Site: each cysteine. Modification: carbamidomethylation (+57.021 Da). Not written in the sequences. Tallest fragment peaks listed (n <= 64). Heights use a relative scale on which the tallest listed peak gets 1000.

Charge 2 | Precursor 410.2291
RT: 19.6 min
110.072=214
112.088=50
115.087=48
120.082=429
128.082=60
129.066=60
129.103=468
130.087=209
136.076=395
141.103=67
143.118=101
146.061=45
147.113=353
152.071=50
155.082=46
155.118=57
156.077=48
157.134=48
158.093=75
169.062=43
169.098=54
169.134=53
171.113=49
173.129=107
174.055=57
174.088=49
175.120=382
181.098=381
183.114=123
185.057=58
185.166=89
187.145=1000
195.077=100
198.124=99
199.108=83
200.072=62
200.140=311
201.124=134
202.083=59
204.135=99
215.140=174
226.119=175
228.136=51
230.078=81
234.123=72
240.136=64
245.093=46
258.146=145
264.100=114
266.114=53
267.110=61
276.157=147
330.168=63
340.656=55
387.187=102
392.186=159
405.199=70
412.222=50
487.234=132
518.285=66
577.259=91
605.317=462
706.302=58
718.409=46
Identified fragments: 147.11 -> y1, 276.16 -> y2, 405.20 -> y3, 518.29 -> y4, 605.32 -> y5, 215.14 -> b2, 129.10 -> y1-H2O, 130.09 -> y1-NH3, 258.15 -> y2-H2O, 387.19 -> y3-H2O, 187.15 -> a2, 330.17 -> int(SLE)
Proposed sequence: TLSLEEK
Chance of being right: 99%
Competing matches: nothing close
Mods: none | Calculated monoisotopic mass: 818.4385 Da | Explained intensity: 37% | Backbone bonds with an ion: 5 of 6 | Order not shown by the fragments: T1-L2

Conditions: Proteins were proteolysed with trypsin. Instrument used: Q Exactive HF-X. Fragmentation used: HCD.